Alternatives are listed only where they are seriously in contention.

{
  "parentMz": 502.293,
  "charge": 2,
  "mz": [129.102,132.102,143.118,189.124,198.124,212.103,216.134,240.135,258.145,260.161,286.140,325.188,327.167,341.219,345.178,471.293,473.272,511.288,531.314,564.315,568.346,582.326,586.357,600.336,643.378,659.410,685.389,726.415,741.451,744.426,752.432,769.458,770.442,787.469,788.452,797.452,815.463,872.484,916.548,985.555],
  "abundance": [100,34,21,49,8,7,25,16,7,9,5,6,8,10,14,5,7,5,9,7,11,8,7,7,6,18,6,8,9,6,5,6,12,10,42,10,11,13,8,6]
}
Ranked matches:
- SKEKLGTAGL | 0.99
PTMs: none
Theoretical neutral mass: 1002.5710 Da
Explained intensity: 62%
Backbone bonds with an ion: 9 of 9
From protein: T-complex protein 1 subunit epsilon (cct-5, P47209)
Residues: 348-357
Species: Caenorhabditis elegans
Stretches of unproven order: none
Ion assignments:
132.102,y1
189.124,y2
198.124,b2-H2O
216.134,b2
240.135,internal KE-H2O
258.145,internal KE
260.161,y3
327.167,b3-H2O
345.178,b3
473.272,b4
531.314,y6
568.346,b5-H2O
586.357,b5
643.378,b6
659.410,y7
726.415,b7-H2O
744.426,b7
770.442,y8-H2O
787.469,a8
788.452,y8
797.452,b8-H2O
815.463,b8
872.484,b9
916.548,y9

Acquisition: Material from Caenorhabditis elegans was analysed. Sample conditions: strain: syp-4::ha(ie29); gfp::cosa-1(meIs8); genotype: HA-tagged SYP-4, GFP-tagged COSA-1; material: meiotic nuclei from germline; time: young adult (48 hours after L1); medium: peptone-enriched nematode growth medium with E. coli OP50; treatment: bait: anti-HA antibody (SYP-4::HA); extract: anti-HA immunoprecipitation, in-gel digestion. Proteolysis was carried out with chymotrypsin.